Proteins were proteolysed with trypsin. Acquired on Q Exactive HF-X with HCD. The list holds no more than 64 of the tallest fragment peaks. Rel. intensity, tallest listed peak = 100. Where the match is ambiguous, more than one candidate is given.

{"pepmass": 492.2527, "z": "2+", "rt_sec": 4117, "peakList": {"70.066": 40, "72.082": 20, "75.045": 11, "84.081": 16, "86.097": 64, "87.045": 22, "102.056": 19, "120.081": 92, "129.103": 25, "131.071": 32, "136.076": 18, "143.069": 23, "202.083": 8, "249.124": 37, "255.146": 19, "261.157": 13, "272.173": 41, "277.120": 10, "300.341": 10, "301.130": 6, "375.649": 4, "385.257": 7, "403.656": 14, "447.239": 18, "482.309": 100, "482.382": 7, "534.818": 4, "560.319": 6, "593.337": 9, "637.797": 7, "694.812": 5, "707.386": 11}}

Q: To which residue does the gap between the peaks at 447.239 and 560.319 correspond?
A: The gap is 113.080, which matches leucine or isoleucine (L/I), residue mass 113.084.

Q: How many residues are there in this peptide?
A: It contains 7 residues.

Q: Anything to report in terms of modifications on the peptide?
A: Negative.

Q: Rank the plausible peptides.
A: FEFLWNK
Confidence: fairly high

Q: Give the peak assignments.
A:
- immonium K-17, 84.081
- immonium L/I, 86.097
- immonium E, 102.056
- immonium F, 120.081
- y1-18, 129.103
- a2, 249.124
- y2, 261.157
- b2, 277.120
- y3, 447.239
- y4, 560.319
- y5, 707.386

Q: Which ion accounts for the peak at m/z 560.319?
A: mz=560.319; ion=y4; description=the last 4 residues (LWNK), charge 1+

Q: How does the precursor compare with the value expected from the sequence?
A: The calculated value is m/z 492.2529, and the resulting error is -0.4 ppm.

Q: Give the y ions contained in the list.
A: y2, y3, y4 and y5.

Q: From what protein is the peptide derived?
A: Bromodomain protein, putative (PF3D7_0110500, Q8I240), residues 1295 to 1301.